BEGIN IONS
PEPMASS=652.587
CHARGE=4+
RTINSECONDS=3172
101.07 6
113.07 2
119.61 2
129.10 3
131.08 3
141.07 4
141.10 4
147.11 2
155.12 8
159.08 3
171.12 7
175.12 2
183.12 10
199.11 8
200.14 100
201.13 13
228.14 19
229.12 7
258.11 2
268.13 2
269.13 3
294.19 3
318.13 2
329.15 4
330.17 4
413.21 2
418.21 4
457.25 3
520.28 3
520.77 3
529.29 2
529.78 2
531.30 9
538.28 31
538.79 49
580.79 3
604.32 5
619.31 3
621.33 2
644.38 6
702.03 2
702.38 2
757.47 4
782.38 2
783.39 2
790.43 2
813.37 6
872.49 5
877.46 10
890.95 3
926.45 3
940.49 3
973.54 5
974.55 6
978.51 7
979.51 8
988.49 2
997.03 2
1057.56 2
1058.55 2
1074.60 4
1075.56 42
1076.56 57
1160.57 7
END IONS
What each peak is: 1160.57 [y10]; 813.37 [y7]; 101.07 [immonium Q]; 141.07 [b2-H2O]; 940.49 [y16^2]; 890.95 [y15^2]; 131.08 [a2]; 269.13 [b3-H2O]; 580.79 [y10^2]; 159.08 [b2]; 926.45 [y8]; 997.03 [y17^2]; 175.12 [y1]
Candidate sequences:
1) GTQAEQIVDTYKIPHISTGDMFR [0.90]
Modifications: none
Share of listed intensity explained: 9%
Backbone bonds with an ion: 8 of 22
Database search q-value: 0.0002
Precursor neutral mass: 2606.319 Da
Order not shown by the fragments: G1-T2, Q3-Q6, D9-I13, P14-H15, S17-F22
Probable co-eluting peptide: NIPTSSVFYFK [z=2] - 147.11 [y1]; 228.14 [b2]; 294.19 [y2]; 457.25 [y3]; 604.32 [y4]; 790.43 [y6]; 877.46 [y7]; 978.51 [y8]; 1075.56 [y9]

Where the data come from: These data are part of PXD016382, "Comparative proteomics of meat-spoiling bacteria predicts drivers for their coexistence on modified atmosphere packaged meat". Recorded for this sample: material: bacterial cells; medium: meat simulation medium; time: exponential growth phase. Digestion: trypsin. Run on Q Exactive HF-X, fragmented with HCD.